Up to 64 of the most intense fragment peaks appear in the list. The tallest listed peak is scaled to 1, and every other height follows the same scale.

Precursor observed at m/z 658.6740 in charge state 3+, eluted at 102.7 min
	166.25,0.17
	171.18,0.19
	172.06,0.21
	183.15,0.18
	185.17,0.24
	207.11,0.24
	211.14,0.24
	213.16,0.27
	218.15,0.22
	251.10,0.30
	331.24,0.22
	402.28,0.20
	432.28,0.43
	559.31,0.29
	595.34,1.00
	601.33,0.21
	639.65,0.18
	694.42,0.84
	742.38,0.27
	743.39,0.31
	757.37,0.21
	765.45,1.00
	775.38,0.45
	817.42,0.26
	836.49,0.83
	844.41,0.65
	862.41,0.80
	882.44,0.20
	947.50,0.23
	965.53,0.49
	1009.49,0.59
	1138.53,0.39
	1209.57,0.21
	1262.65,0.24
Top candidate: KTLSESESFEAAVYTLAK
How sure: 0.99
Mods: none
Elemental formula: C88H140N20O31
Monoisotopic mass: 1972.9993 Da
Precursor error: +0.4 ppm
Share of listed intensity explained: 69%
Bond coverage: 11 of 17
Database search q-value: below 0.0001
From protein: N-acylethanolamine-hydrolyzing acid amidase (Naaa, Q9D7V9)
Protein positions: 227-244
Taxon: Mus musculus
Precursor neutral mass: 1973.000 Da
Order not fixed by the main ion series: K1-E5, S6-E7, A17-K18
Ions assigned: 218.15 y2, 331.24 y3, 432.28 y4, 595.34 y5, 694.42 y6, 765.45 y7, 836.49 y8, 965.53 y9, 559.31 b5, 775.38 b7, 862.41 b8, 1009.49 b9, 1138.53 b10, 1209.57 b11, 947.50 y9-H2O, 757.37 b7-H2O, 844.41 b8-H2O

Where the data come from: Species of origin: Mus musculus. The protease used was trypsin. Precursors were fragmented using HCD; instrument: Orbitrap Exploris 480.